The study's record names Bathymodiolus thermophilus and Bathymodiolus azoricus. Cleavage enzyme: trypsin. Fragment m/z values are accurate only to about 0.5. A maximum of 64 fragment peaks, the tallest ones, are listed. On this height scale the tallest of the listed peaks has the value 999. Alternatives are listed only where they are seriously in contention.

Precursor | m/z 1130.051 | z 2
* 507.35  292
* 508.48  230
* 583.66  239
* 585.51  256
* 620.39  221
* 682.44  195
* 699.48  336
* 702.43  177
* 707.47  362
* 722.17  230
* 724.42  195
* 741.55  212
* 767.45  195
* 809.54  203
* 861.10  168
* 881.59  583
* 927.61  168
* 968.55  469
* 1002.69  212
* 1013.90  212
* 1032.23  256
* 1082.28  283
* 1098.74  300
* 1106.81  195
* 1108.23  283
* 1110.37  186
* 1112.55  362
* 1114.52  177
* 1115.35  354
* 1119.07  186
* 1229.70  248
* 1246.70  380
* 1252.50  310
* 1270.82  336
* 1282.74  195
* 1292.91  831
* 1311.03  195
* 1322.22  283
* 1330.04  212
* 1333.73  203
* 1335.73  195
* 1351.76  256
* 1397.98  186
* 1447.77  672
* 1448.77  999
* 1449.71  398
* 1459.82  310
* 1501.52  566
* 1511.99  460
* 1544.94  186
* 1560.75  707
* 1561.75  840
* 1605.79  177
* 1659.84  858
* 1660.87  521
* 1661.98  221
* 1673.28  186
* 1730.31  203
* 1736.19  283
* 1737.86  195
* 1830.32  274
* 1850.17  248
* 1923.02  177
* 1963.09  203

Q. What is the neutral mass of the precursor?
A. 2258.087 Da, calculated as (m/z − 1.00728) × 2.

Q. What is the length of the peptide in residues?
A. 20 residues long.

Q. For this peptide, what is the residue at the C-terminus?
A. Lysine [K].

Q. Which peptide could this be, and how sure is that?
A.
* ALTSNIVLNSDYSNFLMNDK | confident, 99%

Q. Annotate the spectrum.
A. 1659.84 -> y14, 1561.75 -> y13 isotope, 1560.75 -> y13, 1447.77 -> y12, 881.59 -> y7, 1660.87 -> y14 isotope, 968.55 -> y8, 1246.70 -> y10, 699.48 -> b7, 507.35 -> y4, 1229.70 -> y10-NH3, 620.39 -> y5, 1333.73 -> y11, 682.44 -> b7-NH3, 724.42 -> y12++, 767.45 -> y6, 1114.52 -> y9-NH3

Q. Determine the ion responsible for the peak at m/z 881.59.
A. m/z 881.59 is due to y7, that is, the last 7 residues (NFLMNDK), charge 1+.

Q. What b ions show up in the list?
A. b7.